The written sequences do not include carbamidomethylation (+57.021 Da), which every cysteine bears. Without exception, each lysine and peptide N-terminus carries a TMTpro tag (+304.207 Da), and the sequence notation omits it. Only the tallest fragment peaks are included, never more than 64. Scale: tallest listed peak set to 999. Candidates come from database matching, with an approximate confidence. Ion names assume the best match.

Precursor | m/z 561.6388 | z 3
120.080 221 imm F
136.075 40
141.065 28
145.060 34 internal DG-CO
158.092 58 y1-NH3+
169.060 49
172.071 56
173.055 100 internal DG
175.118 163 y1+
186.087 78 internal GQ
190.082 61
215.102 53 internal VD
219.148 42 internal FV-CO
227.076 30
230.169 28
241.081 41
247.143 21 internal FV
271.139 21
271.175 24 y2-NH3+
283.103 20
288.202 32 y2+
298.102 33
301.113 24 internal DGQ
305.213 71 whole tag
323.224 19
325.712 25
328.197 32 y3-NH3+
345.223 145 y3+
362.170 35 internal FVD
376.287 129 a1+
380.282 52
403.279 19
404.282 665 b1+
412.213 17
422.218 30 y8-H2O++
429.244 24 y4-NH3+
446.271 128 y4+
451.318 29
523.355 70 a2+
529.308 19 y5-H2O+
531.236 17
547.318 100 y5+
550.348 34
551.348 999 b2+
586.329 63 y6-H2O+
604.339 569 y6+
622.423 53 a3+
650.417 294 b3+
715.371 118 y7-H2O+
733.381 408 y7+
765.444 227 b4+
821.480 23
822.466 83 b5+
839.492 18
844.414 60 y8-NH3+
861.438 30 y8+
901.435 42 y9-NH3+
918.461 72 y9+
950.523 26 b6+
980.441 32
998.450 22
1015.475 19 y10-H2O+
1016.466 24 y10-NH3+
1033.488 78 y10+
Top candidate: VFVDGQEGTTGLR
Confidence: 99%
Modified residues: only the fixed ones; Formula: C67[13C]7H120N18[15N]2O24; Calculated monoisotopic mass: 1681.8960 Da; Explained intensity: 88%; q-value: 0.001; Observed mass: 1681.895 Da; Order not shown by the fragments: none

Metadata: Protease for the digest: trypsin. Instrument | Orbitrap Exploris 480. The software merged each recognised isotope cluster into one peak at charge 1.